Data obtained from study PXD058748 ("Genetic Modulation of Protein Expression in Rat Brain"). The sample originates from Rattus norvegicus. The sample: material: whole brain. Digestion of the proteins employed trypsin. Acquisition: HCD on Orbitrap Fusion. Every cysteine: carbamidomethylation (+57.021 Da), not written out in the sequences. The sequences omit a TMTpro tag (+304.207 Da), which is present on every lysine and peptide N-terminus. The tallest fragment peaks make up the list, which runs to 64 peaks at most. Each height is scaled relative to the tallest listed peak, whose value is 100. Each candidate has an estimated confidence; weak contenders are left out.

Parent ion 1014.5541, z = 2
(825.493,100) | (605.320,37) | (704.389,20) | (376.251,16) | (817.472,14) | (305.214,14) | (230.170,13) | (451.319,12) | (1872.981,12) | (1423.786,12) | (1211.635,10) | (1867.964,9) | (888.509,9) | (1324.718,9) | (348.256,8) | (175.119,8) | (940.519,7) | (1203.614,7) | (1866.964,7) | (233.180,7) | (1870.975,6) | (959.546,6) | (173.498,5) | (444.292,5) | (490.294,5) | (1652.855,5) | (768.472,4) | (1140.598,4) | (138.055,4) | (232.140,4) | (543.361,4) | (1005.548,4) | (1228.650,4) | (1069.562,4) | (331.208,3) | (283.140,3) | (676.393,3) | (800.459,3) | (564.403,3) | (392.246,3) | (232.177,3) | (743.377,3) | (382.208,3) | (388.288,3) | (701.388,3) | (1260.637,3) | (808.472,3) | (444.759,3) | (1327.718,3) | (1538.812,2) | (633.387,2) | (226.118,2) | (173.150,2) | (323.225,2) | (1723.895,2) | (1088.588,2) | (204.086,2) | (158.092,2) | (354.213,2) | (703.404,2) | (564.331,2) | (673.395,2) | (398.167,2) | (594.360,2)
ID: ANDVIAAEDGPQVLVGR, probability 99%
Mods: only the fixed ones
Error: -1.8 ppm
Matched intensity: 74%
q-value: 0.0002
Protein: Membrane-associated phosphatidylinositol transfer protein 3 (Pitpnm3, M0RDK4)
Residues: 638-654
Organism: Rattus norvegicus
Order not fixed by the main ion series: P11-Q12
Matched peaks:
  175.119 y1
  232.140 y2
  331.208 y3
  444.292 y4
  543.361 y5
  768.472 y7
  825.493 y8
  940.519 y9
  1069.562 y10
  1140.598 y11
  1211.635 y12
  1324.718 y13
  1423.786 y14
  1538.812 y15
  1652.855 y16
  376.251 b1
  490.294 b2
  605.320 b3
  704.389 b4
  817.472 b5
  888.509 b6
  959.546 b7
  1088.588 b8
  1203.614 b9
  1260.637 b10
  158.092 y1-NH3
  808.472 y8-NH3
  348.256 a1
  676.393 a4
  1005.548 precursor-H2O^2
  226.118 internal PQ
  283.140 internal GPQ
  382.208 internal GPQV
  398.167 internal DGPQ
  594.360 internal PQVLVG
  305.214 whole tag